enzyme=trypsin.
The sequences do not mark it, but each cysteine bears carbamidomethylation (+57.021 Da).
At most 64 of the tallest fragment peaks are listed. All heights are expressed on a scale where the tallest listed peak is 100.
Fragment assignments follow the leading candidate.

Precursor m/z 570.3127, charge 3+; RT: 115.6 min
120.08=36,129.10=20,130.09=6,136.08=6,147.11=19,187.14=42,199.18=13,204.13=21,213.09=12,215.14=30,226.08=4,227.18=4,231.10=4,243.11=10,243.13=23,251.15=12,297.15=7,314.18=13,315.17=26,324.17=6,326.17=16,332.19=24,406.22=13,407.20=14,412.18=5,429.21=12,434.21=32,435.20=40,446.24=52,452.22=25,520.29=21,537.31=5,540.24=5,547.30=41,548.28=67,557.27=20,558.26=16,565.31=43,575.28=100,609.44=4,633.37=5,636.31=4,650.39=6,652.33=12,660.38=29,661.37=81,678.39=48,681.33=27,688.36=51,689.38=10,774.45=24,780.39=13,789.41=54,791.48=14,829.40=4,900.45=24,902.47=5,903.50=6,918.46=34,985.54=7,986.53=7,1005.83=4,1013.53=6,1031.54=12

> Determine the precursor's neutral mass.
Evaluating 3 × (m/z − 1.00728) gives 1707.916 Da.

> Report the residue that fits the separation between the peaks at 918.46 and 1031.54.
Spacing 113.08 -> leucine or isoleucine (L/I), residue mass 113.08.

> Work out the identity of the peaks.
129.10 y1-18, 130.09 y1-17, 147.11 y1, 187.14 int(TL-28), 199.18 int(LL-28), 204.13 y2, 213.09 int(ET-18), 215.14 int(TL), 227.18 int(LL), 231.10 int(ET), 243.11 int(NQ), 243.13 int(IE), 251.15 int(HL), 297.15 b3-18, 314.18 y3-18, 315.17 b3, 324.17 int(SVH), 332.19 y3, 429.21 y4-17, 434.21 b4-18, 435.20 b4-17, 446.24 y4, 452.22 b4, 537.31 a5, 547.30 b5-18, 548.28 b5-17, 557.27 y5-18, 565.31 b5, 575.28 y5, 660.38 b6-18, 661.37 b6-17, 678.39 b6, 688.36 y6, 689.38 b12^2+, 774.45 b7-17, 789.41 y7, 791.48 b7, 900.45 y8-18, 903.50 b8-17, 918.46 y8, 1013.53 y9-18, 1031.54 y9

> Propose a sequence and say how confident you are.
{"QSVHLLIETLENQGK": "secure, 99%"}

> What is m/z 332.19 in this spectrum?
The ion y3 gives the peak at m/z 332.19; it corresponds to the last 3 residues (QGK), charge 1+.

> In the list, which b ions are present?
b3, b4, b5, b6, b7 and b12.